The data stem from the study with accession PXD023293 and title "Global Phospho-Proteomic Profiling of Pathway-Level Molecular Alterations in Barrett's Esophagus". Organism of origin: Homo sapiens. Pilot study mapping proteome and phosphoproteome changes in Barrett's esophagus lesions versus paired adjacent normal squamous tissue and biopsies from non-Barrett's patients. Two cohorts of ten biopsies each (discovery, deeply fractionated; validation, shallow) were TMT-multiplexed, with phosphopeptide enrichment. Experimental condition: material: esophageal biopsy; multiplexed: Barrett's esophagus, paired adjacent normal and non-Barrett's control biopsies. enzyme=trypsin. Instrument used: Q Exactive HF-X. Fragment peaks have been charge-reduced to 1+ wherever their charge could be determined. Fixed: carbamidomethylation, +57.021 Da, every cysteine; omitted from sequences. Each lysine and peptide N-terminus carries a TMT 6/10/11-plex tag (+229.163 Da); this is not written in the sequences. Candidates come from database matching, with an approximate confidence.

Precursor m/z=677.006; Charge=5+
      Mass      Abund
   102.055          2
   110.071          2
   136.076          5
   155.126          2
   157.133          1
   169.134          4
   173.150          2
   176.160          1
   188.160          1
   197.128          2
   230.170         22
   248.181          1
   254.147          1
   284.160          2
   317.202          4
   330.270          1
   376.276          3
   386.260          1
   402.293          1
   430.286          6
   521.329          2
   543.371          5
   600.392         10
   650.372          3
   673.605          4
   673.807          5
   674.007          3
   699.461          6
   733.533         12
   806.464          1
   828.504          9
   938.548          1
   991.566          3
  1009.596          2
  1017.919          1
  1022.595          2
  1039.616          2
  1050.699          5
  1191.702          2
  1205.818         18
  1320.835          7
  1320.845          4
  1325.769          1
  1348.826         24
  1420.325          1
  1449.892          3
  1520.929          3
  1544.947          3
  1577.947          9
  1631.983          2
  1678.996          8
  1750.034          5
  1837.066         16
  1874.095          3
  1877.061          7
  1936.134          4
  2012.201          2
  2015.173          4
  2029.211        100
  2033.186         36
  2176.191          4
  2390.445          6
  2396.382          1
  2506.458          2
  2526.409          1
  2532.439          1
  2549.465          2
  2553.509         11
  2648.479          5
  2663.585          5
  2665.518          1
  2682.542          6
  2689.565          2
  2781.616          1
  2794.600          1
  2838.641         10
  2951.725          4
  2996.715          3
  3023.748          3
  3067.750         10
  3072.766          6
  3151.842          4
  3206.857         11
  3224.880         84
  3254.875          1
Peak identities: 376.276 -> y1+, 733.533 -> y2+, 1205.818 -> y4+, 1320.845 -> y5+, 1449.892 -> y6+, 1520.929 -> y7+, 1577.947 -> y8+, 1678.996 -> y9+, 1750.034 -> y10+, 1837.066 -> y11+, 1936.134 -> y12+, 2033.186 -> y13+, 2390.445 -> y14+, 2553.509 -> y15+, 2682.542 -> y16+, 2781.616 -> y17+, 2838.641 -> y18+, 2951.725 -> y19+, 317.202 -> b1+, 430.286 -> b2+, 543.371 -> b3+, 600.392 -> b4+, 699.461 -> b5+, 828.504 -> b6+, 991.566 -> b7+, 1348.826 -> b8+, 1544.947 -> b10+, 1631.983 -> b11+, 2176.191 -> b17+, 2648.479 -> b19+, 2015.173 -> y13-H2O+, 2665.518 -> y16-NH3+, 402.293 -> a2+, 1320.835 -> a8+, 673.605 -> precursor-NH3^5, 169.134 -> internal PV-CO, 197.128 -> internal PV, 284.160 -> internal PVS, 521.329 -> internal YK, 650.372 -> internal EYK, 102.055 -> imm(E), 136.076 -> imm(Y), 230.170 -> whole tag, 673.807 -> precursor-NH3^5 iso1, 674.007 -> precursor-NH3^5 iso2
Likeliest peptide: SLIGVEYKPVSATGAEDKDKK
Match confidence: very strong, 99%
Mods: only the fixed ones | Bonds covered: 19 of 20 | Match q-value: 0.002 | Order not fixed by the main ion series: K18-D19